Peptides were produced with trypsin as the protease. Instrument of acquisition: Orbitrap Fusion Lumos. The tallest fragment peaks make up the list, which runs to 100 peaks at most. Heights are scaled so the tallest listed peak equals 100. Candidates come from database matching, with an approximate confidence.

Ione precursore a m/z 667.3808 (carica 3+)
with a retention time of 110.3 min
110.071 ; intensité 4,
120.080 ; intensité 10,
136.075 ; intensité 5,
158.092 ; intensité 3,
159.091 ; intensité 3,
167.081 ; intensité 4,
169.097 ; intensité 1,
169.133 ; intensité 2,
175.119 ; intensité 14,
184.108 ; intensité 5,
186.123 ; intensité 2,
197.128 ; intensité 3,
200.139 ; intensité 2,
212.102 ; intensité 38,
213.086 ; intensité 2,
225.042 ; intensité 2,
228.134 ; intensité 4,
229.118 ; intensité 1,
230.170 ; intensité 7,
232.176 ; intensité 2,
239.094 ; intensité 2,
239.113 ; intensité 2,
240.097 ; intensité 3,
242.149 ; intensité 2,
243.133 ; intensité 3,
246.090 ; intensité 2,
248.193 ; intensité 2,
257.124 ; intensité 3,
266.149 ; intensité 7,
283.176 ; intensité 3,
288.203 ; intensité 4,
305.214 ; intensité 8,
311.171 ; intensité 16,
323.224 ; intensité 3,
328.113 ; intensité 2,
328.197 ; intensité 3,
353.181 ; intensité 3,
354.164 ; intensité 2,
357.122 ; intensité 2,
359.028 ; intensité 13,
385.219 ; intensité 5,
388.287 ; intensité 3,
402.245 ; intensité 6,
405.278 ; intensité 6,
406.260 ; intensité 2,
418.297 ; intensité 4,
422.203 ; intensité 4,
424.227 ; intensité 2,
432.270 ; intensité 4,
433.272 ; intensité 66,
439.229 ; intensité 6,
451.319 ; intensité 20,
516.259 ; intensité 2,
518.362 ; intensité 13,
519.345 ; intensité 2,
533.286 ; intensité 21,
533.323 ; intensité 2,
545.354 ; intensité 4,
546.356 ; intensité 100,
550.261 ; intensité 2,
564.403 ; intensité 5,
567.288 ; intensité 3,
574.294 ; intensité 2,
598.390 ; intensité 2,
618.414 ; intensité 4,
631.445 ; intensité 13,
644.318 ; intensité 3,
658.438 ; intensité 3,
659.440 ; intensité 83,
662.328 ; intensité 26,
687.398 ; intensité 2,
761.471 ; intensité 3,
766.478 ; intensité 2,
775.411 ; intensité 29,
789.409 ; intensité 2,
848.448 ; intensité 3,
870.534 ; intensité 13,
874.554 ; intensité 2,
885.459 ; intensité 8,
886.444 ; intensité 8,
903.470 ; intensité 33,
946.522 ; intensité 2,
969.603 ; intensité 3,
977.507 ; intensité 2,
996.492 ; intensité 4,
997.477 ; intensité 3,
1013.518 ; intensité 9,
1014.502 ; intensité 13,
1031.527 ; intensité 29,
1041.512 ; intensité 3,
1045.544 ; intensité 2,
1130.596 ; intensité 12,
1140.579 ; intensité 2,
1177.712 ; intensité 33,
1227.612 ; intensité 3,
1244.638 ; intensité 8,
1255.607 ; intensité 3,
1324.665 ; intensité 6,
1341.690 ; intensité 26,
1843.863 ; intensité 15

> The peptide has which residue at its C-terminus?
Arginine, i.e. R.

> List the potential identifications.
  [TMTpro]-QLIPNVQQLEMNLR [99%]

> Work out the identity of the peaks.
ion	m/z
y1 +R	175.119
y2 +L	288.203
y3 +N	402.245
y4 +M	533.286
y5 +E	662.328
y6 +L	775.411
y7 +Q	903.470
y8 +Q	1031.527
y9 +V	1130.596
y10 +N	1244.638
y11 +P	1341.690
b1 +[TMTpro]-Q	433.272
b2 +L	546.356
b3 +I	659.440
b5 +PN	870.534
b6 +V	969.603
y1-NH3	158.092
y3-NH3	385.219
y5-H2O	644.318
y7-H2O	885.459
y7-NH3	886.444
y8-H2O	1013.518
y8-NH3	1014.502
y10-NH3	1227.612
y11-NH3	1324.665
a1	405.278
a2	518.362
a3	631.445
internal-PN-CO	184.108
internal-VQ-CO	200.139
internal-PN	212.102
internal-VQ	228.134
internal-QL	242.149
internal-LE	243.133
internal-MN	246.090
internal-QQ	257.124
internal-PNV	311.171
internal-PNVQ	439.229
internal-PNVQQ	567.288
tag ion	305.214